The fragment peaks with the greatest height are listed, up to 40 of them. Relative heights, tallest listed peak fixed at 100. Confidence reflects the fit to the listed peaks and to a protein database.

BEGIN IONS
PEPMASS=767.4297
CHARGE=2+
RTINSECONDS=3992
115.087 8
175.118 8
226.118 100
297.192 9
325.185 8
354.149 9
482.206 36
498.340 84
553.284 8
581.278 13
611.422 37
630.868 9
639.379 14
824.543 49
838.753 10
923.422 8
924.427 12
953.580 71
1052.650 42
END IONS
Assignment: C(pyrocam)LPQVENVLPLLR
P(correct): 75%
Observed mass: 1532.845 Da
Assignments: 175.118 is y1, 498.340 is y4, 611.422 is y5, 824.543 is y7, 953.580 is y8, 1052.650 is y9, 639.379 is y11++, 354.149 is b3, 482.206 is b4, 581.278 is b5, 923.422 is b8, 630.868 is y11-NH3++, 553.284 is a5, 226.118 is PQ internal, 325.185 is PQV internal

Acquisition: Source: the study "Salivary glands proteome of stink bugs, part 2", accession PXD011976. Species: Nezara viridula. Digestion protease: trypsin. Acquisition instrument: Q Exactive Plus.